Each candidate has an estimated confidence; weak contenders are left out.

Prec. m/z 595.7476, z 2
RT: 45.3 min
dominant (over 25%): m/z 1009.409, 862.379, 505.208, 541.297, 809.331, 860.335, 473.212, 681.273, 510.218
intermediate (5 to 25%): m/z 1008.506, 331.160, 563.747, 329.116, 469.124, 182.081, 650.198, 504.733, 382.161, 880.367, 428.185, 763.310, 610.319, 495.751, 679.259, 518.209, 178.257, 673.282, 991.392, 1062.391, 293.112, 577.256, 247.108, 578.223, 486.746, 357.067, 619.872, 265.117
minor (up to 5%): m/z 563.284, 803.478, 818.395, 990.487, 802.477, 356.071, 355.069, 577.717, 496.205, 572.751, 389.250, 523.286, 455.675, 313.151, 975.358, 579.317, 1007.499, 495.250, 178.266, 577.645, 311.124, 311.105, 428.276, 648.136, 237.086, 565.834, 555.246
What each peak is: 1009.41 (b9), 809.33 (b7), 681.27 (b6), 510.22 (y4), 182.08 (y1), 382.16 (y3), 880.37 (b8), 518.21 (b5), 673.28 (y5), 991.39 (b9-H2O), 293.11 (y2-H2O), 311.12 (y2)
Peptide call: ISDSDYQAEY, 99%
Modified residues: none
Chemical formula: C51H71N11O22
Theoretical neutral mass: 1189.4775 Da
Precursor mass error: +2.6 ppm
Explained intensity: 35%
Organism: Homo sapiens
Observed mass: 1189.481 Da

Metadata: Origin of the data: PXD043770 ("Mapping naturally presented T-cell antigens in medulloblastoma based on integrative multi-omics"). Sample organism: Homo sapiens. Conditions of this sample: material: brain tumor tissue; clinical group: medulloblastoma; extract: HLA class I immunoprecipitation (W6/32). Prep note: protease digestion skipped. Setup: Orbitrap Fusion Lumos, CID.